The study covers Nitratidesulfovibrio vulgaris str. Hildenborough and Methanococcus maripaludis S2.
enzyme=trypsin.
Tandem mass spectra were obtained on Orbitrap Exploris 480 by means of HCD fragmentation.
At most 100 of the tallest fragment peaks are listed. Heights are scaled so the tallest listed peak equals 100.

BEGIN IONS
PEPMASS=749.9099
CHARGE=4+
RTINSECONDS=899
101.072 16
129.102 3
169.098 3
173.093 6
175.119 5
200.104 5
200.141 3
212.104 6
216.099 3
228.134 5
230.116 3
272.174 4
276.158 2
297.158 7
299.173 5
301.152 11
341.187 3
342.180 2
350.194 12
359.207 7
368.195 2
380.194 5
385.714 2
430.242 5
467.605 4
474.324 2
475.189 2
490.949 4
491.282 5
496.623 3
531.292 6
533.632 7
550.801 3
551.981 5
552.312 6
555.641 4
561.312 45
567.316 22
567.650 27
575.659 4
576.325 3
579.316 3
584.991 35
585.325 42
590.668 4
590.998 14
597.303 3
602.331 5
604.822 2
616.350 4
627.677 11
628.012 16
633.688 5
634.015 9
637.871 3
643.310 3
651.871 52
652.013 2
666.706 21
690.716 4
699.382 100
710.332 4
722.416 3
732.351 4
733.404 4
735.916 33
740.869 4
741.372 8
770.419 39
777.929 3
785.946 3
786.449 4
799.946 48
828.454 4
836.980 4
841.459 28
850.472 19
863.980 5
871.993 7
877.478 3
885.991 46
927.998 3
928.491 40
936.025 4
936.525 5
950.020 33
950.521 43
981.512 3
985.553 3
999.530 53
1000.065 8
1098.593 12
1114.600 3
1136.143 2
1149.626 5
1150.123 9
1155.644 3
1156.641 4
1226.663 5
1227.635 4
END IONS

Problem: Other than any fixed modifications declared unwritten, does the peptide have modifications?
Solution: Nope.

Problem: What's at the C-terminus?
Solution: It is arginine (R).

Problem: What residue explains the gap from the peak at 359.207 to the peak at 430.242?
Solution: Gap 71.035: alanine (A), residue mass 71.037.

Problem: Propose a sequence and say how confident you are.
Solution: TPRPVRPAPTASAPAQTAQVASAAPATAPSR (0.99)

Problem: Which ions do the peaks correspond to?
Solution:
- y(7)+, 699.382
- y(11)+, 999.530
- b(13)++, 651.871
- b(16)++, 799.946
- b(18)++, 885.991
- b(19)++ M+1, 950.521
- y(10)+, 928.491
- y(8)+, 770.419
- b(19)++, 950.020
- b(15)++, 735.916
- y(9)+, 841.459
- b(17)+++ M+1, 567.650
- b(17)+++, 567.316
- b(20)+++, 666.706
- b(17)++, 850.472
- imm. Q, 101.072
- b(18)+++, 590.998
- y(7)++, 350.194
- y(12)+, 1098.593
- AQT internal, 301.152
- b(24)++ M+1, 1150.123
- b(16)+++, 533.632
- PAQ internal, 297.158
- y(3)+, 359.207
- TA internal, 173.093
- QT-H2O internal, 212.104
- y(5)+, 531.292
- y(4)+, 430.242
- y(1)+, 175.119
- AQ internal, 200.104
- b(24)++, 1149.626
- AQV internal, 299.173
- y(6)+, 602.331
- b(19)+++, 633.688
- y(13)+, 1226.663
- b(15)+++ M+1, 491.282
- QV internal, 228.134
- b(15)+++, 490.949
- b(12)++, 616.350
- PA internal, 169.098
- QV-CO internal, 200.141
- PAQTAQ internal, 597.303
- y(7)-H2O++, 341.187
- QT internal, 230.116
- b(18)-NH3++, 877.478
- y(11)-H2O+, 981.512
- y(8)++, 385.714
- APAQ internal, 368.195
- y(3)-NH3+, 342.180
- y(13)-H2O++, 604.822

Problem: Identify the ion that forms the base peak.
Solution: m/z 699.382 = y(7)+; the last 7 residues (PATAPSR), charge 1+.